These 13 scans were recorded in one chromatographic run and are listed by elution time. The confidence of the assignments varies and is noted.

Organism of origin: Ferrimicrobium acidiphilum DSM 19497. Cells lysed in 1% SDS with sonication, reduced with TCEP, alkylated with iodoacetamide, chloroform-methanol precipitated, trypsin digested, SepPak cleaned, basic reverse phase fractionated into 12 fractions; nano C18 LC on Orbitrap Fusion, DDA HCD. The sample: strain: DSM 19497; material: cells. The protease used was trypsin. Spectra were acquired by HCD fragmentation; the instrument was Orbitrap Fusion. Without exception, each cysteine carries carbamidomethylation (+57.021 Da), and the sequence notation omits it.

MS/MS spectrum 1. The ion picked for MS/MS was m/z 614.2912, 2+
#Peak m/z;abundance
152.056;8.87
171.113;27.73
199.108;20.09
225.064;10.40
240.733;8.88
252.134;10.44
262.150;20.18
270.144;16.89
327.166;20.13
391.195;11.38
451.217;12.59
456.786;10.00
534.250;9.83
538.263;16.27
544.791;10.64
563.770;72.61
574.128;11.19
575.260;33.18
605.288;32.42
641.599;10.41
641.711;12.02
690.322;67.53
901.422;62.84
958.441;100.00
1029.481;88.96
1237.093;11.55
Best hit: TPAGPNPW(ox)ESR
Estimated confidence: likely
Lower-ranked matches: TPAGPNP(ox)WESR [long shot]
Too few site-determining ions to place the modification firmly.
Fragment assignments under the best match:
  171.11 a2+
  199.11 b2+
  252.13 b3-H2O+
  262.15 y2+
  270.14 b3+
  327.17 b4+
  391.20 y3+
  451.22 y7++
  538.26 b6+
  563.77 y10++
  575.26 y4-H2O+
  605.29 precursor-H2O++
  690.32 y5+
  901.42 y7+
  958.44 y8+
  1029.48 y9+

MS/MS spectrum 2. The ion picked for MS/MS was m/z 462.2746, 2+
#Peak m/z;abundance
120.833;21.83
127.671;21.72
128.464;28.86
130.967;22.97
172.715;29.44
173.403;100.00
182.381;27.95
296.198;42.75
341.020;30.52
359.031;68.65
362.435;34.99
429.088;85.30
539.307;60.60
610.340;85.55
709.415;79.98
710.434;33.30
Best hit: LTVAGLGHR
Estimated confidence: very likely
Lower-ranked matches: -
PTMs: none; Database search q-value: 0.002; Peptide ends: one end was not made by the enzyme
Fragment assignments:
  296.20 b3-H2O+
  539.31 y5+
  610.34 y6+
  709.42 y7+

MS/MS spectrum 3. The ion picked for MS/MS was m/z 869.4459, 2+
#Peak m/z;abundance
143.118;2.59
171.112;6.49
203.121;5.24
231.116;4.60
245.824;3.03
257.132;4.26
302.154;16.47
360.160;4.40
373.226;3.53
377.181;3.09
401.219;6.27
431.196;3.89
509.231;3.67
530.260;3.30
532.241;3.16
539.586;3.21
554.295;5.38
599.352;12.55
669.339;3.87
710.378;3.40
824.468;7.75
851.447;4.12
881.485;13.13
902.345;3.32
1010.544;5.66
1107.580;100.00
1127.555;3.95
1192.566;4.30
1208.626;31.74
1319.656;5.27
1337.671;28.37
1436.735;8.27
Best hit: AVMVETPEGPQPVEVR
Estimated confidence: near certain
Lower-ranked matches: -
PTMs: none; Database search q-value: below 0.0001; Peptide ends: one end was not made by the enzyme
Fragment assignments:
  143.12 a2+
  171.11 b2+
  203.12 internal-VM-CO
  231.12 internal-VM
  302.15 b3+
  360.16 internal-MVE
  373.23 a4+
  401.22 b4+
  530.26 b5+
  554.30 y10++
  599.35 y5+
  669.34 y12++
  710.38 y6-NH3+
  824.47 y7+
  881.49 y8+
  1107.58 y10+
  1208.63 y11+
  1319.66 y12-H2O+
  1337.67 y12+
  1436.74 y13+

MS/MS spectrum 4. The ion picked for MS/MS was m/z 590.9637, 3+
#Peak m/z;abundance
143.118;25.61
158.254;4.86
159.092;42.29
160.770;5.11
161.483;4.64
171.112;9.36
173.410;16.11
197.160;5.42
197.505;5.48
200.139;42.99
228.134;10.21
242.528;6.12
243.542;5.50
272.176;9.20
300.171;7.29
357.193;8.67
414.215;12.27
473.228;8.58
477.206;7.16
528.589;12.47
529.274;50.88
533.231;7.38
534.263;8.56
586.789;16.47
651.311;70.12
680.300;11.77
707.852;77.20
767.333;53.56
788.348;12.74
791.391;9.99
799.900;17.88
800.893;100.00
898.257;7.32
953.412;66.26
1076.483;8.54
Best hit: GIWLEDLRPDQSGQ(deam)R
Estimated confidence: toss-up
Lower-ranked matches: GIWLEDLRPDQ(deam)SGQR [toss-up]
Too few site-determining ions to place the modification firmly.
Fragment assignments under the best match:
  143.12 a2+
  159.09 imm(W)
  171.11 b2+
  272.18 internal-IW-CO
  300.17 internal-IW
  357.19 b3+
  529.27 y9++
  534.26 y13+++
  586.79 y10++
  651.31 y11++
  707.85 y12++
  788.35 y7+
  800.89 y13++

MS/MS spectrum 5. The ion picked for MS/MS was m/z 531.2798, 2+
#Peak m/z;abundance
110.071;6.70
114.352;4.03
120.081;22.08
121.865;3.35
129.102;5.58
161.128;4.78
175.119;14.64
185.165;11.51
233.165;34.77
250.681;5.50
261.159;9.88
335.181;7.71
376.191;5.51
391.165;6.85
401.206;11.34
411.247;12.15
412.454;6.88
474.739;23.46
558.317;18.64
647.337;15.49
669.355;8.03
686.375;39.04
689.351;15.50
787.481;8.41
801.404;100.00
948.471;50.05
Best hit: IFDQFHVR
Estimated confidence: near certain
Lower-ranked matches: -
PTMs: none; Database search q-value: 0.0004; Peptide ends: one end was not made by the enzyme
Fragment assignments:
  110.07 imm(H)
  120.08 imm(F)
  175.12 y1+
  233.17 a2+
  261.16 b2+
  335.18 y5-NH3++
  376.19 b3+
  391.17 internal-FDQ
  401.21 y6++
  411.25 y3+
  474.74 y7++
  558.32 y4+
  669.36 y5-NH3+
  686.38 y5+
  801.40 y6+
  948.47 y7+

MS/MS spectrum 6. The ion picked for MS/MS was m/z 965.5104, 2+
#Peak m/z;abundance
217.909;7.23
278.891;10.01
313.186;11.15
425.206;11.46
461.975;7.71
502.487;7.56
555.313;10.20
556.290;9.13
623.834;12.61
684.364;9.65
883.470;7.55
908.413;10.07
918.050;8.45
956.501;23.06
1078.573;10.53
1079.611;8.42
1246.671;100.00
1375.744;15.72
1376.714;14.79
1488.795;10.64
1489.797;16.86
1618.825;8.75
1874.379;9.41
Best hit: QALELEPAN(deam)EVAGYLLAK
Estimated confidence: likely
Lower-ranked matches: -
Fragment assignments:
  313.19 b3+
  425.21 b4-NH3+
  555.31 b5+
  623.83 y12++
  684.36 b6+
  956.50 precursor-H2O++
  1078.57 y10+
  1246.67 y12+
  1488.80 y14+
  1489.80 y14+ M+1

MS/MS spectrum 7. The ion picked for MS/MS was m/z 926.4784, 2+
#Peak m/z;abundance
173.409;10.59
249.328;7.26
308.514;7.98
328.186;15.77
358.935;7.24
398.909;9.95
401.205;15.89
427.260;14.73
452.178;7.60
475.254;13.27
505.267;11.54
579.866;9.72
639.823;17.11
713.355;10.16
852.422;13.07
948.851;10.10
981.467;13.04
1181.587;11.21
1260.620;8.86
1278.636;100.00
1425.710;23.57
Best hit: LVDVFPSLEGPEQITAH
Estimated confidence: very likely
Lower-ranked matches: -
PTMs: none; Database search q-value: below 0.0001; Peptide ends: one end was not made by the enzyme
Fragment assignments:
  328.19 b3+
  427.26 b4+
  639.82 y12++
  713.36 y13++
  852.42 y8+
  981.47 y9+
  1181.59 y11+
  1260.62 y12-H2O+
  1278.64 y12+
  1425.71 y13+

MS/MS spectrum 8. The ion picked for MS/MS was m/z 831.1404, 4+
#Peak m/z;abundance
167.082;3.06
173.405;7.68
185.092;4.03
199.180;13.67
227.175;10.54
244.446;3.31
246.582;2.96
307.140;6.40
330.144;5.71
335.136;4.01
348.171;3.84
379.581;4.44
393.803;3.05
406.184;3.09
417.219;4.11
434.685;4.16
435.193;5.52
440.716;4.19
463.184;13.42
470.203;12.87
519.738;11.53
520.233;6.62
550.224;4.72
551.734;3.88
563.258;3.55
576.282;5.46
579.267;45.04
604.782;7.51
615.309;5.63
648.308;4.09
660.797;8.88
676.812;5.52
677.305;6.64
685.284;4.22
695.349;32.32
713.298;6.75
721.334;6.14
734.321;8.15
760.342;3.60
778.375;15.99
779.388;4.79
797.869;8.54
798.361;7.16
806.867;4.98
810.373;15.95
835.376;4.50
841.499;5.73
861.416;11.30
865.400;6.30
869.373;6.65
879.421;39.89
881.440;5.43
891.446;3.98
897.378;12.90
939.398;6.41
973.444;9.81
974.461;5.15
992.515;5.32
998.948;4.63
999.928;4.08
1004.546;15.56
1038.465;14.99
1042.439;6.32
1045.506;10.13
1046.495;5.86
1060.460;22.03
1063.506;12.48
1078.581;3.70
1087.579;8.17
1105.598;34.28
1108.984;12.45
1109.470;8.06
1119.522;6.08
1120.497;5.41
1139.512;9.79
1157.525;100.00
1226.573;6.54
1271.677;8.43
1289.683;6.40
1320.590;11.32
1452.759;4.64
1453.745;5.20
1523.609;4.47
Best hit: LLPPFATTYTPSYSGAGGGYYPSYDPNGHAVT
Estimated confidence: very likely
Lower-ranked matches: -
PTMs: none; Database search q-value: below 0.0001; Peptide ends: one end was not made by the enzyme
Fragment assignments:
  167.08 internal-PS-H2O
  185.09 internal-PS
  199.18 a2+
  227.18 b2+
  335.14 internal-GGGY
  406.18 internal-PNGH
  463.18 internal-PSYD
  579.27 y11++
  660.80 y12++
  695.35 y7+
  810.37 y8+
  973.44 y9+
  1004.55 b9+
  1060.46 y10+
  1087.58 b10-H2O+
  1105.60 b10+
  1108.98 y22++
  1139.51 y11-H2O+
  1157.53 y11+
  1271.68 b12-H2O+
  1289.68 b12+
  1320.59 y12+
  1452.76 b13+

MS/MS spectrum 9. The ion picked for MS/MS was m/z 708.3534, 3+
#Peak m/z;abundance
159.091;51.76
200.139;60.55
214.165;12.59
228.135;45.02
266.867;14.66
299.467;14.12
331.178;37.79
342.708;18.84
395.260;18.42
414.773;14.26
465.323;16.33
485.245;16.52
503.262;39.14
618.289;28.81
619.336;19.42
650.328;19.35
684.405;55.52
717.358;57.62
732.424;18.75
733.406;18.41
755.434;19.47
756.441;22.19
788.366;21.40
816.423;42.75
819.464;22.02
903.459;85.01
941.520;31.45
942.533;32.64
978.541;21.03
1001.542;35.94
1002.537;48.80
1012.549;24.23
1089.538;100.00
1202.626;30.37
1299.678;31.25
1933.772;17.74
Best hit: NLSTYASSPIWSVVDGPW(ox)K
Estimated confidence: likely
Lower-ranked matches: NLSTYASSPIWSVVDGP(ox)WK [long shot]
Too few site-determining ions to place the modification firmly.
Fragment assignments under the best match:
  159.09 imm(W)
  200.14 a2+
  228.14 b2+
  331.18 y2-H2O+
  503.26 y4+
  618.29 y5+
  717.36 y6+
  816.42 y7+
  903.46 y8+
  1089.54 y9+
  1202.63 y10+
  1299.68 y11+

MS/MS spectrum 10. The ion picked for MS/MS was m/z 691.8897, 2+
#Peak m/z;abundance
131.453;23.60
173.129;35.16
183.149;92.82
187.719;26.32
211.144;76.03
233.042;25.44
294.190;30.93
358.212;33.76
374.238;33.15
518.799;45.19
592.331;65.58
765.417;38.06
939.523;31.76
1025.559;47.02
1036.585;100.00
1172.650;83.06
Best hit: PLFFLDYIAVGK
Estimated confidence: very likely
Lower-ranked matches: -
PTMs: none; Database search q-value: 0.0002
Fragment assignments:
  183.15 a2+
  211.14 b2+
  358.21 b3+
  374.24 y4+
  765.42 y7+
  1025.56 y9+
  1172.65 y10+

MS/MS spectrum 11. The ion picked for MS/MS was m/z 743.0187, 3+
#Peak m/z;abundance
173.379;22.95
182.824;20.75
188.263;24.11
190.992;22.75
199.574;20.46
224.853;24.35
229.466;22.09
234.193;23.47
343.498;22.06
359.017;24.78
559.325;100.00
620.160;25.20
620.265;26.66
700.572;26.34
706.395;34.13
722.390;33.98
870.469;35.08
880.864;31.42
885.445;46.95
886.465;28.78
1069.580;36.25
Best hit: SDVAMYDSAFAALYYPW(ox)IK
Estimated confidence: long shot
Lower-ranked matches: SDVAMYDSAFAALYYP(ox)WIK [long shot]
Too few site-determining ions to place the modification firmly.
Fragment assignments under the best match:
  559.33 y4+
  722.39 y5+
  885.45 y6+
  1069.58 y8+

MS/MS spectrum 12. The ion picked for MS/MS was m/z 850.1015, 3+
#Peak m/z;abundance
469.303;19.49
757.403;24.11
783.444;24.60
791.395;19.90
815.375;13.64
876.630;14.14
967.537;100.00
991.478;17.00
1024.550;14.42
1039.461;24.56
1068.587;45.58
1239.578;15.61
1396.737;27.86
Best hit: PTWFTYNELSQITPLPIAWDR
Estimated confidence: very likely
Lower-ranked matches: -
PTMs: none; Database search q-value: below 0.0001; Peptide ends: one end was not made by the enzyme
Fragment assignments:
  757.40 y6+
  967.54 y8+
  1039.46 b8+
  1068.59 y9+
  1239.58 b10+
  1396.74 y12+

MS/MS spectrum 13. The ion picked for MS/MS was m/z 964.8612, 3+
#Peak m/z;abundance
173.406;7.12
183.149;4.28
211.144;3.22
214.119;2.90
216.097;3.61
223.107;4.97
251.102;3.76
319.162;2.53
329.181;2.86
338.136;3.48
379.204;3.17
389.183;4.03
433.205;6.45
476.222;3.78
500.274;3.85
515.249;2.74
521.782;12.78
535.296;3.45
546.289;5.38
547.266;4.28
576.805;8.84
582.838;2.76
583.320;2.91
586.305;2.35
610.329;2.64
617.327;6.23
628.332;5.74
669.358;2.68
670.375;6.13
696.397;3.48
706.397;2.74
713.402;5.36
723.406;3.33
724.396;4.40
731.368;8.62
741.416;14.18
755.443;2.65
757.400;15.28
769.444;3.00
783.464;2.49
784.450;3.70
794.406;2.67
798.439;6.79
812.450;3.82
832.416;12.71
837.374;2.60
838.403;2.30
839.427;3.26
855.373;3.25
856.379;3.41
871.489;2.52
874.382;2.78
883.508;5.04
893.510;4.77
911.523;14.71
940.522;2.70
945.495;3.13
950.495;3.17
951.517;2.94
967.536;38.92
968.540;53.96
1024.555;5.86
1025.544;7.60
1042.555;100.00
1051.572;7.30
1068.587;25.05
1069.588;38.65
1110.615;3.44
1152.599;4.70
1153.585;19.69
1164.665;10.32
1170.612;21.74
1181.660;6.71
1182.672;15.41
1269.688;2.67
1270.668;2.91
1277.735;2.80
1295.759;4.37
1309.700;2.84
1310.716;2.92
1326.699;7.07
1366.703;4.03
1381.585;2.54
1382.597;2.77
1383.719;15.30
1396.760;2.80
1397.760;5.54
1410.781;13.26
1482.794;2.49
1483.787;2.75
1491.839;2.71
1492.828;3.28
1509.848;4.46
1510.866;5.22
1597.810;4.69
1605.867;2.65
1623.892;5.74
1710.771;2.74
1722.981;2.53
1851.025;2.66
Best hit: LGQSQ(deam)LLGLGTILDVGGVQPLTNALNDGK
Estimated confidence: toss-up
Lower-ranked matches: LGQ(deam)SQLLGLGTILDVGGVQPLTNALNDGK [toss-up]
Too few site-determining ions to place the modification firmly.
Fragment assignments under the best match:
  183.15 internal-PL-CO
  211.14 internal-PL
  214.12 internal-VGG
  216.10 internal-QS
  319.16 y3+
  329.18 internal-LTN
  433.21 y4+
  515.25 b5+
  521.78 y10++
  546.29 y5+
  576.81 y11-H2O++
  610.33 b6-H2O+
  617.33 y6+
  628.33 b6+
  723.41 b7-H2O+
  724.40 b7-NH3+
  731.37 y7+
  741.42 b7+
  798.44 b8+
  832.42 y8+
  893.51 b9-H2O+
  911.52 b9+
  945.50 y9+
  951.52 b10-NH3+
  968.54 b10+
  1024.56 y10-H2O+
  1042.56 y10+
  1051.57 b11-H2O+
  1069.59 b11+
  1152.60 y11-H2O+
  1153.59 y11-NH3+
  1164.67 b12-H2O+
  1170.61 y11+
  1182.67 b12+
  1269.69 y12+
  1277.74 b13-H2O+
  1295.76 b13+
  1326.70 y13+
  1366.70 y14-NH3+
  1383.72 y14+
  1410.78 b14+
  1482.79 y15+
  1483.79 y15+ M+1
  1491.84 b15-H2O+
  1492.83 b15-NH3+
  1509.85 b15+
  1597.81 y16+
  1605.87 b17-H2O+
  1623.89 b17+
  1722.98 b18+
  1851.03 b19+